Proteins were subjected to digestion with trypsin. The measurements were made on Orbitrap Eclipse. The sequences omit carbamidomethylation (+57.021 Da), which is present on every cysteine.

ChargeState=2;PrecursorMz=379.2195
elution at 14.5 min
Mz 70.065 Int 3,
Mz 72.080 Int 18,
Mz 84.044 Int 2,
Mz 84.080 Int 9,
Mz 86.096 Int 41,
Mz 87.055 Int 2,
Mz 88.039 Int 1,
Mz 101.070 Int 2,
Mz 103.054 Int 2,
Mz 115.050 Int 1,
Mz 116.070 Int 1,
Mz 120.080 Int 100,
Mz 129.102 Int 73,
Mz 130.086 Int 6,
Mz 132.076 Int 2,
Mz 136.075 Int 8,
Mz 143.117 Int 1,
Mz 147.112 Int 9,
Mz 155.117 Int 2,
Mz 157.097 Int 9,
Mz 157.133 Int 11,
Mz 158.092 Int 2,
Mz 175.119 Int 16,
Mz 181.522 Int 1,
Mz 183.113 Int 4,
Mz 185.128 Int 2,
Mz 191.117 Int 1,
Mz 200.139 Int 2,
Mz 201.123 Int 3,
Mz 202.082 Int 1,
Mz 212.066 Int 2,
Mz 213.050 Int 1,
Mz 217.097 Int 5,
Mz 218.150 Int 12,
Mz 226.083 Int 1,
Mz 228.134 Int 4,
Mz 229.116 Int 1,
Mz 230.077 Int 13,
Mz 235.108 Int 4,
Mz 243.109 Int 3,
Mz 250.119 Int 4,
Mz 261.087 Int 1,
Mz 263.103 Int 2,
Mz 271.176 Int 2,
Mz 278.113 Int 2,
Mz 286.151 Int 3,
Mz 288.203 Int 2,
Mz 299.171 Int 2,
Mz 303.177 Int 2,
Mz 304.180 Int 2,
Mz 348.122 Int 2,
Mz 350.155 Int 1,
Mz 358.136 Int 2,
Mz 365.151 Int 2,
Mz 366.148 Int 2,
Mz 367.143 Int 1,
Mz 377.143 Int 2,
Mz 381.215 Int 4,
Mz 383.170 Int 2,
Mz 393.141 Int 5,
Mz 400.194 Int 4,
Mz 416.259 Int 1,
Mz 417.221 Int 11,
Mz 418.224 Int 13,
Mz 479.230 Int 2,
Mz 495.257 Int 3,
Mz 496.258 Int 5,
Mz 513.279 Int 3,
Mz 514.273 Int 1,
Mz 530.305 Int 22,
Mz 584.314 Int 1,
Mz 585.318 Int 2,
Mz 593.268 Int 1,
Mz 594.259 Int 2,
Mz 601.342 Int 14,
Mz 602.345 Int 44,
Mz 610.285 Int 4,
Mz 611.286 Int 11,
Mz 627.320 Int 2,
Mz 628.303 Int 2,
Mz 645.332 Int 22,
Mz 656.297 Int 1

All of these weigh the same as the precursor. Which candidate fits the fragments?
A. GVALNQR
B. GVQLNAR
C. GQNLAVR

Best fit: A

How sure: 98%
Peaks accounted for:
* 129.10 = a2
* 86.10 = imm(L/I)
* 530.31 = y4
* 72.08 = imm(V)
* 175.12 = y1
* 601.34 = y5
* 417.22 = y3
* 157.10 = b2
* 228.13 = b3
* 400.19 = y3-17
* 513.28 = y4-17
* 286.15 = y2-17
* 87.06 = imm(N)
* 84.04 = imm(Q-17)
* 158.09 = y1-17
* 101.07 = imm(Q)
* 303.18 = y2
* 200.14 = a3
* 299.17 = int. ALN
* 584.31 = y5-17